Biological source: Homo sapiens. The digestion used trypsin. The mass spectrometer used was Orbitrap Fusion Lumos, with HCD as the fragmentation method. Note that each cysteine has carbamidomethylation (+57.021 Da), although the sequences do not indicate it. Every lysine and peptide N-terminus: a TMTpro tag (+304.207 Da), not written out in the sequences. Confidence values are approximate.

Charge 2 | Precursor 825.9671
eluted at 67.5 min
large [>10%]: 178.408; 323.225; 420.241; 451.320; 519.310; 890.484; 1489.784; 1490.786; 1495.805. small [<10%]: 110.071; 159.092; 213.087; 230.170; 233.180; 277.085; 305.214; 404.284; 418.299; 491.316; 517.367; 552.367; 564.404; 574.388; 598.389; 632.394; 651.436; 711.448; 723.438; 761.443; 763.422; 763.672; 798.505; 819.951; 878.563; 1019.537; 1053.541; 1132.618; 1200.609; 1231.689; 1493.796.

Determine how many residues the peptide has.
The peptide is 8 residues long.

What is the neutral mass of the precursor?
The expression (m/z − 1.00728) × 2 evaluates to 1649.920 Da.

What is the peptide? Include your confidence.
DVIEEYFK, probability 99%

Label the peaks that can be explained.
y1+ = 451.320, b2+ = 519.310, b1+ = 420.241, b5+ = 890.484, b4+ = 761.443, intact tag = 305.214, y5+ = 1019.537, b6+ = 1053.541, b3+ = 632.394, y2+ = 598.389, b7+ = 1200.609, y7+ = 1231.689, a2+ = 491.316, y6+ = 1132.618